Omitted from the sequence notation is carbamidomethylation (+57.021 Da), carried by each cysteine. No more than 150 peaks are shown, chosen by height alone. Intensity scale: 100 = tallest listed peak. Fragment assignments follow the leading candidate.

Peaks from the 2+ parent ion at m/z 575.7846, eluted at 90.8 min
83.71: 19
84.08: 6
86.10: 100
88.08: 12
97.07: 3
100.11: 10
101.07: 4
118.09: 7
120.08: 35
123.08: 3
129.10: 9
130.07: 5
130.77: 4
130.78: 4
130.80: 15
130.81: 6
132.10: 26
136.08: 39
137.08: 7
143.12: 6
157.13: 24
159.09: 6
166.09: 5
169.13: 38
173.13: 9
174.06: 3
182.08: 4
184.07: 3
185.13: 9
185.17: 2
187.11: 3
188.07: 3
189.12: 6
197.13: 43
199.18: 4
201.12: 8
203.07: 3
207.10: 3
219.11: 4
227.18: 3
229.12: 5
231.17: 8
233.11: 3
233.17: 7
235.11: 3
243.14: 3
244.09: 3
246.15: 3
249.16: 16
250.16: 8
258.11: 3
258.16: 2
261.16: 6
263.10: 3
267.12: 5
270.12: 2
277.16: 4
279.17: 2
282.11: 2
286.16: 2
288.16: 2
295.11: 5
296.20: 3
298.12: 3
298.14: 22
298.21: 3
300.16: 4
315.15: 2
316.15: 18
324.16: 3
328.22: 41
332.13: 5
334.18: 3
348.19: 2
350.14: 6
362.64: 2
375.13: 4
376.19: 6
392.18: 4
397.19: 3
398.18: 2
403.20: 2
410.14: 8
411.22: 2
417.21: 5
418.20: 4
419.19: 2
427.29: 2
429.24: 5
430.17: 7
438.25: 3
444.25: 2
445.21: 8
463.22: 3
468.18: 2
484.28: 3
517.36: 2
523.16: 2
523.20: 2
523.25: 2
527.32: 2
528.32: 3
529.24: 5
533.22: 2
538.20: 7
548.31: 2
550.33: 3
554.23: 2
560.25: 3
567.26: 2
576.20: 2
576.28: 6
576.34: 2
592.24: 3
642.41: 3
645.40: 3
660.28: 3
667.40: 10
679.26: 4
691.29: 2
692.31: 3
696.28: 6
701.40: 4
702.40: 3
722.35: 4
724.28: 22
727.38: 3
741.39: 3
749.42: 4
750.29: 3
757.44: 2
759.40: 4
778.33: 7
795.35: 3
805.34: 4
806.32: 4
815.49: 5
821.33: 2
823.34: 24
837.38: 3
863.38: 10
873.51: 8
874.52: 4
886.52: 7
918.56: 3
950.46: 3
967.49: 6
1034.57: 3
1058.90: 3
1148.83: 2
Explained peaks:
y1 +I	132.10
y2 +V	231.17
y3 +P	328.22
y4 +V	427.29
b2 +YM	295.11
b3 +D	410.14
b4 +Q	538.20
b5 +W	724.28
b6 +V	823.34
b6-18	805.34
b6-17	806.32
a2	267.12
a5	696.28
a6	795.35
int(VPV)	296.20
int(MDQ)	375.13
int(DQW)	430.17
int(DQWV)	529.24
imm(L/I)	86.10
imm(Q)	101.07
imm(Y)	136.08
imm(W)	159.09
imm(Y) 13C	137.08
Sequence: YMDQWVPVI (very strong)
Mods: none | Formula: C55H79N11O14S | Precursor mass error: +1.5 ppm | Intensity explained: 33% | Cleavages seen: 7 of 8 | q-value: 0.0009 | Source protein: Growth arrest and DNA damage-inducible protein GADD45 alpha (GADD45A, P24522) | Protein positions: 152-160 | Order not fixed by the main ion series: Y1-M2

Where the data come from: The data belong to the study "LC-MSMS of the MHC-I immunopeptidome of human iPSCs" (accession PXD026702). The biological source of the sample is Homo sapiens. The study profiles MHC class I-presented peptides of human induced pluripotent stem cells to find pluripotency-associated peptides that could serve as shared tumor-specific antigens. Three iPSC lines were analysed either untreated or after interferon gamma treatment to raise MHC-I levels, each in two technical injections. These are peptides measured without any protease digest. Instrument: Q Exactive HF.